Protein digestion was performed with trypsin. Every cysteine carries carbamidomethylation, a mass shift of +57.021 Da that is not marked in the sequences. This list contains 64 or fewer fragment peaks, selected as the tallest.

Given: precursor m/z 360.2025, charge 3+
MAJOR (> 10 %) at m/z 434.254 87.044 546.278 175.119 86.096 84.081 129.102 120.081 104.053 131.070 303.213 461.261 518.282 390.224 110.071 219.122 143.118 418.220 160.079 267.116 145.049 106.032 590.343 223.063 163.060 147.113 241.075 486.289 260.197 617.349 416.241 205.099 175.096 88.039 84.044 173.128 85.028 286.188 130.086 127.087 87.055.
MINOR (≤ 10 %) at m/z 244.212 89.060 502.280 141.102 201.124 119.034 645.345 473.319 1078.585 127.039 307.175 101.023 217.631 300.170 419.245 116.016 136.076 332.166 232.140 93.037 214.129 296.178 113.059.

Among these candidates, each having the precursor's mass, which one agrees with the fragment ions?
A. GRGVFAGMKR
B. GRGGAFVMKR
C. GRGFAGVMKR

Best fit: C

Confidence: almost certain, 99%
Peak annotations:
mz,ion
84.081,immonium K-NH3
104.053,immonium M
120.081,immonium F
175.119,y1
214.129,b2
217.631,y3(2+)
286.188,y2-NH3
303.213,y2
390.224,a4
416.241,y3-H2O
418.220,b4
434.254,y3
518.282,a6
546.278,b6
590.343,y5
617.349,a7
645.345,b7